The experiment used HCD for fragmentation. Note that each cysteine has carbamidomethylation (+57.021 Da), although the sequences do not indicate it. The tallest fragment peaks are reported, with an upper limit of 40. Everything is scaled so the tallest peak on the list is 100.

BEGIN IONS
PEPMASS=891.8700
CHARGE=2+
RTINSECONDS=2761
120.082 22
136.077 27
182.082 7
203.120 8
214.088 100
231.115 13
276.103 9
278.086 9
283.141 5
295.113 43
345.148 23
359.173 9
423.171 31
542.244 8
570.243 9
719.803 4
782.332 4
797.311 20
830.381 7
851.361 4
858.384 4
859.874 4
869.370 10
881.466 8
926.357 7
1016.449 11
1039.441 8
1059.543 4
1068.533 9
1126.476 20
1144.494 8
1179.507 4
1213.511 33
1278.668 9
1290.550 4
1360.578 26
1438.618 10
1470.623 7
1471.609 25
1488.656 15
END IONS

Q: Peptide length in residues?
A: 14 amino acid residues.

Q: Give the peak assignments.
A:
ion	m/z
immonium F	120.082
immonium Y	136.077
y1	182.082
b2-CH4SO	231.115
M(ox)Q internal	276.103
b2	295.113
y2	345.148
b3-CH4SO	359.173
b3	423.171
a4	542.244
b4	570.243
b12(2+)	719.803
y6	797.311
precursor-CH4SO(2+)	859.874
y7	926.357
y8	1039.441
y9	1126.476
y10	1213.511
y11	1360.578
b12	1438.618
y12-H2O	1470.623
y12-NH3	1471.609
y12	1488.656

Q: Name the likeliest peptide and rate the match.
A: FM(ox)QFSSLEHEGEYY (0.99)

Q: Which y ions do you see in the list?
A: y1, y2, y6, y7, y8, y9, y10, y11 and y12.

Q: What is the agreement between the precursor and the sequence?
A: Error +0.6 ppm vs. calculated m/z 891.8694.